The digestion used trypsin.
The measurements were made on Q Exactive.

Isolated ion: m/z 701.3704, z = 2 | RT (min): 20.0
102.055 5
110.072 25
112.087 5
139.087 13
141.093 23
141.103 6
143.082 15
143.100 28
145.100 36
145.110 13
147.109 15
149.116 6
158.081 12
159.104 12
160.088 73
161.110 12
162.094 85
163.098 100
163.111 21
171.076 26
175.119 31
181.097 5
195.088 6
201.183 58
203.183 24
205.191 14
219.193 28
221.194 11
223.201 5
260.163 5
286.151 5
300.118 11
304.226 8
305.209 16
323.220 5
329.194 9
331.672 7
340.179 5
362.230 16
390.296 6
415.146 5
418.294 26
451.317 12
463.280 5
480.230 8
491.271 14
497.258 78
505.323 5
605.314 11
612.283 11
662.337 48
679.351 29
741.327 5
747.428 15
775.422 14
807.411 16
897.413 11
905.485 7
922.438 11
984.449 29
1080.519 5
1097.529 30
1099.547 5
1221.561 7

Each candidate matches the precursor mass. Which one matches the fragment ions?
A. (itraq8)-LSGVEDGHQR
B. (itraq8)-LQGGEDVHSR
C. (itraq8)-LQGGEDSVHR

Best fit: A

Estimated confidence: very strong, 99%
Peaks accounted for: immonium E = 102.055, immonium H = 110.072, immonium R-NH3 = 112.087, y1 = 175.119, y2-NH3 = 286.151, cleaved tag = 305.209, a1 = 390.296, b1 = 418.294, y4-NH3 = 480.230, y4 = 497.258, b2 = 505.323, b9-H2O^2+ = 605.314, y5 = 612.283, y6 = 741.327, y8 = 897.413, b6 = 905.485, y9 = 984.449, b8 = 1099.547